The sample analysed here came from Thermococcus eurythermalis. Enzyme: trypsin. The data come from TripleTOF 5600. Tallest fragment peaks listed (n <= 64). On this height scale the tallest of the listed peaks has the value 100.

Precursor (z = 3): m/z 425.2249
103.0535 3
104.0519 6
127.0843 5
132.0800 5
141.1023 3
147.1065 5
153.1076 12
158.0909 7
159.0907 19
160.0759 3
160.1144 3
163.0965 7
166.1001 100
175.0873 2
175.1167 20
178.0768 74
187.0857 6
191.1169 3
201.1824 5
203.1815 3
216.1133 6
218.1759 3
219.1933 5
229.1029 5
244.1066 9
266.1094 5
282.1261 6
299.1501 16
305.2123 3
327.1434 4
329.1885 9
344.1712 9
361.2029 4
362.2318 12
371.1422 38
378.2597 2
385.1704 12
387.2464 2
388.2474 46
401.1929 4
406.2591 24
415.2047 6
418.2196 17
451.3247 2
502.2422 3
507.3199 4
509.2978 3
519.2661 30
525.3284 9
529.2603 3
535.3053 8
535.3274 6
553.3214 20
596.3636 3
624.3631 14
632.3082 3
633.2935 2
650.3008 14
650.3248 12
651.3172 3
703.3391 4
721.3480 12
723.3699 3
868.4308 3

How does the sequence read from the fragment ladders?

The precursor ion at m/z 425.2249 carries charge 3+, so its neutral mass is 1272.653 Da.

In the y series, reading runs from the C-terminus and begins at water plus a proton (19.018):
y1 175.1167: +156.0989 = R
y2 361.2029: +186.0862 = W
y3 418.2196: +57.0167 = G
y4 519.2661: +101.0465 = T
y5 650.3008: +131.0347 = M
y6 721.3480: +71.0472 = A
y7 868.4308: +147.0828 = F
Remaining mass between the last y ion and MH+: 405.23 = T with the terminal +304.21

For the b series, read from the N-terminus and start from a proton (1.007):
b1 406.2591: +405.2518 = T with the terminal +304.21
b2 553.3214: +147.0623 = F
b3 624.3631: +71.0417 = A

The matched peptide is (+304.21)-TFAMTGWR, calculated mass 1272.659 Da.

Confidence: 99%
Annotation: 104.0519 -> imm M; 158.0909 -> y1-NH3; 159.0907 -> imm W; 175.1167 -> y1; 305.2123 -> cleaved tag; 344.1712 -> y2-NH3; 361.2029 -> y2; 378.2597 -> a1; 401.1929 -> y3-NH3; 406.2591 -> b1; 418.2196 -> y3; 502.2422 -> y4-NH3; 519.2661 -> y4; 525.3284 -> a2; 535.3274 -> b2-H2O; 553.3214 -> b2; 596.3636 -> a3; 624.3631 -> b3; 632.3082 -> y5-H2O; 633.2935 -> y5-NH3; 650.3008 -> y5; 703.3391 -> y6-H2O; 721.3480 -> y6; 868.4308 -> y7